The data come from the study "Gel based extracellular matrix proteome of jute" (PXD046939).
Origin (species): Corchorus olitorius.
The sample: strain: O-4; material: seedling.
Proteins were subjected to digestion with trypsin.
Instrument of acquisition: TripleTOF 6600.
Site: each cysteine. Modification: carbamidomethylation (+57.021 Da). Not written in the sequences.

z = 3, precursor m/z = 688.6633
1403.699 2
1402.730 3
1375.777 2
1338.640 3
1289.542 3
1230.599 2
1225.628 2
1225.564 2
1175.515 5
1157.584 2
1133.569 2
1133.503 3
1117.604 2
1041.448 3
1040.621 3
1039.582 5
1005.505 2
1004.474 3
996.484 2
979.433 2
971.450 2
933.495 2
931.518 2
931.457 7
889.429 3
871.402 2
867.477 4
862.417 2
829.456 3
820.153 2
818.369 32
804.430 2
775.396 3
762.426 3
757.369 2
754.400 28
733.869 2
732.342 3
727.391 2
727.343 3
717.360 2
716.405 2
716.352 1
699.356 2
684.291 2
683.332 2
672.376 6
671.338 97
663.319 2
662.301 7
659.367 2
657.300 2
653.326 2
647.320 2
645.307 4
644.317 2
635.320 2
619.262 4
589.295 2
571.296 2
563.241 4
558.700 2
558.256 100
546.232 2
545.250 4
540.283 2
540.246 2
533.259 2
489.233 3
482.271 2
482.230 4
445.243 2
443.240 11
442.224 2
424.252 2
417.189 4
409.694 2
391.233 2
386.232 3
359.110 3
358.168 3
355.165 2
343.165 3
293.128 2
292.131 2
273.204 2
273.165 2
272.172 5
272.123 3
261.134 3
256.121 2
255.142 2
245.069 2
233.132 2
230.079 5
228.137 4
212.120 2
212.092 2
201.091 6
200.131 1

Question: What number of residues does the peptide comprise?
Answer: The peptide has 18 residues.

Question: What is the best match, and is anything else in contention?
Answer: EAAYQVINDELM[Oxidation]LDGNPR (0.99)

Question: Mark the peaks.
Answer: [(201.09, "b2"), (228.14, "internal QV"), (230.08, "internal ND"), (255.14, "y2-NH3"), (272.12, "b3"), (272.17, "y2"), (292.13, "internal YQ"), (409.69, "y7(2+)"), (417.19, "b4-H2O"), (442.22, "internal VIND"), (443.24, "y4"), (489.23, "internal LM[Oxidation]LD"), (540.25, "y5-H2O"), (545.25, "b5-H2O"), (546.23, "b5-NH3"), (558.26, "y5"), (563.24, "b5"), (644.32, "b6-H2O"), (645.31, "y11(2+)"), (653.33, "y6-H2O"), (662.30, "b6"), (671.34, "y6"), (757.37, "b7-H2O"), (775.40, "b7"), (818.37, "y7"), (871.40, "b8-H2O"), (889.43, "b8"), (931.46, "y8"), (1004.47, "b9"), (1133.50, "b10"), (1175.52, "y10"), (1225.56, "y11-CH4SO"), (1289.54, "y11"), (1338.64, "y12-CH4SO")]

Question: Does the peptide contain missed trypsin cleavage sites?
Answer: No.

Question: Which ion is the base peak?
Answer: m/z 558.256 corresponds to y5, i.e. the last 5 residues (DGNPR), charge 1+.